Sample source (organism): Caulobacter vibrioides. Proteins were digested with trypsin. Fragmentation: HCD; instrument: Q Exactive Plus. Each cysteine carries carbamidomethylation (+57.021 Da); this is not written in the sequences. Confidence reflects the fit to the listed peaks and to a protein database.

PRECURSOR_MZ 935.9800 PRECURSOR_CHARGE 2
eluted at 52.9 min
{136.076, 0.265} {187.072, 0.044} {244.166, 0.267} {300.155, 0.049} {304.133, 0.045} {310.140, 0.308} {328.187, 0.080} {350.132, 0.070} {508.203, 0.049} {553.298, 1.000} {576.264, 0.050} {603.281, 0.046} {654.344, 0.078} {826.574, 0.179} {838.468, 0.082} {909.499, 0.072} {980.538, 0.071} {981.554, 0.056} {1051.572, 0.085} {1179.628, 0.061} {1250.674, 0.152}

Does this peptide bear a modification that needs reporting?
Modifications to report: none.

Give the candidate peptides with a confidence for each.
ASYGELAQAAAALTPPDPK - 99%

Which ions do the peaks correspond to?
y5 at 553.298, int. PPD at 310.140, y2 at 244.166, imm(Y) at 136.076, y13 at 1250.674, y11 at 1051.572, y8 at 838.468, y6 at 654.344, y9 at 909.499, y10 at 980.538, int. YGE at 350.132, y12 at 1179.628, b5 at 508.203, int. GEL at 300.155, b6-H2O at 603.281, b3-H2O at 304.133, int. GE at 187.072

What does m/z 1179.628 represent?
The ion y12 gives the peak at m/z 1179.628; it corresponds to the last 12 residues (QAAAALTPPDPK), charge 1+.

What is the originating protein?
Membrane-bound aldehyde dehydrogenase, large subunit (CCNA_02352, A0A0H3CA84), residues 159 to 177.